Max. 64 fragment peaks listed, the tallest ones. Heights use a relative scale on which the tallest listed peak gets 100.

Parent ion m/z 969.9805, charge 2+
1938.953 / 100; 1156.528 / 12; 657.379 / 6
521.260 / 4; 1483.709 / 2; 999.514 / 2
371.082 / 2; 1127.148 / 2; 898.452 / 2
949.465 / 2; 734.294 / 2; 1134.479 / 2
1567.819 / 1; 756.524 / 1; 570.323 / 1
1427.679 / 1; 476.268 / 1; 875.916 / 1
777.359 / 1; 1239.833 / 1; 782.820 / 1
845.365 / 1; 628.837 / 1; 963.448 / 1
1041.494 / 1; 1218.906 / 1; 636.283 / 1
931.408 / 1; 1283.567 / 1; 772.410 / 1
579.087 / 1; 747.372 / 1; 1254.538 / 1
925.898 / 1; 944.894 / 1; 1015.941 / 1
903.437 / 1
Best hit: VLQDLVN[Deamidated]DGPDDRPAGTR (high)
Modified residues: deamidation on N7; Precursor mass error: +1.1 ppm; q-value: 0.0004; Taxon: Mus musculus; Residues the ladder does not order: V1-D4, L5-V6, G9-D11, R13-R18
Fragment ions:
521.26 → y(10)++
636.28 → y(12)++
657.38 → y(6)+
772.41 → y(7)+
898.45 → b(8)+
1041.49 → y(10)+
1156.53 → y(11)+
1254.54 → y(12)-NH3+
1483.71 → y(14)+
1938.95 → parent+

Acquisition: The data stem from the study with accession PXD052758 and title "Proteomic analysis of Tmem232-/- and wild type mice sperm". Sample source (organism): Mus musculus. Digestion protease: trypsin. These spectra were measured on timsTOF Pro. The software merged each recognised isotope cluster into one peak at charge 1.